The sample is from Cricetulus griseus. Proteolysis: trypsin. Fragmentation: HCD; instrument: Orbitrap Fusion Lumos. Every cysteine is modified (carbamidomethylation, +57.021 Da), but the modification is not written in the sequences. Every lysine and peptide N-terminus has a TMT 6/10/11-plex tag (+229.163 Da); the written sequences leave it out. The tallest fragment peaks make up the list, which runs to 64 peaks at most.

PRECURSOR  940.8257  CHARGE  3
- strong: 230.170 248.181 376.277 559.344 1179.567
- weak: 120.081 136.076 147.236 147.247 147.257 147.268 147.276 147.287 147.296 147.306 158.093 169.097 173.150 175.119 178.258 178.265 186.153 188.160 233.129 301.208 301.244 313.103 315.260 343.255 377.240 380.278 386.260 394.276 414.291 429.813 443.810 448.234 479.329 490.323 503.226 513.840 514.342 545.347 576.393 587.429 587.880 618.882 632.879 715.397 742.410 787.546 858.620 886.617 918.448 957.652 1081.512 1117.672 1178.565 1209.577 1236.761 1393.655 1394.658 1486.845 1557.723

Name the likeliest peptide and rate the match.
KLSVACFYGGTPYGGQIDCIR [99%]

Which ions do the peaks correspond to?
y1 175.119, y3 448.234, y8 918.448, y9 1081.512, y10 1178.565, y13 1393.655, b1 587.429, b3 787.546, b3^2+ 394.276, b4 886.617, b4^2+ 443.810, b5 957.652, b5^2+ 479.329, b6^2+ 559.344, b7^2+ 632.879, y1-NH3 158.093, a4 858.620, internal-PYGGQ 503.226, imm(F) 120.081, imm(Y) 136.076, intact tag 230.170, y10 isotope 1179.567, y13 isotope 1394.658

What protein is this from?
Nucleolar RNA helicase 2 (LOC100774208, A0A8C2MB35), residues 281 to 301 (other genes whose proteins hold it: 1).

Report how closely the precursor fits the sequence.
The error is +1.7 ppm, given a calculated m/z of 940.8241.